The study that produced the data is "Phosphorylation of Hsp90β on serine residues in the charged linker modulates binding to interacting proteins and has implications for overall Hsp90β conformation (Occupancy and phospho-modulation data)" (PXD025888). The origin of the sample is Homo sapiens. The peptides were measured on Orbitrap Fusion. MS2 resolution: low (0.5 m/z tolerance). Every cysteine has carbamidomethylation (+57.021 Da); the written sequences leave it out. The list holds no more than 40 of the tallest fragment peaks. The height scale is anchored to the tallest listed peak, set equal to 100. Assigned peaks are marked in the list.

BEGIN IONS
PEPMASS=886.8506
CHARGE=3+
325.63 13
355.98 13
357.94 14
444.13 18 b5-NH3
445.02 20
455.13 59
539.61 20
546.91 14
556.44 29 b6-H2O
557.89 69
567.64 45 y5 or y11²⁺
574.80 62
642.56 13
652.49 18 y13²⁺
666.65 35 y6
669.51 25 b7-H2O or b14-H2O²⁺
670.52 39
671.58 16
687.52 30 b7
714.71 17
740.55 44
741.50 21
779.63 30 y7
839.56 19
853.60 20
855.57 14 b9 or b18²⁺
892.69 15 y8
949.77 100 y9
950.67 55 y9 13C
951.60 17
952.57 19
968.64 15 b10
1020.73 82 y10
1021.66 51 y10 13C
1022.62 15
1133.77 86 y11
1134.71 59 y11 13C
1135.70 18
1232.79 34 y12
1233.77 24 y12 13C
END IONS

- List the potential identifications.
    SMAGNIIPAIATTNAVIAGLIVLEGLK(+8.01) - 0.99

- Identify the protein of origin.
  SUMO-activating enzyme subunit 2 (UBA2, Q9UBT2), residues 378 to 404.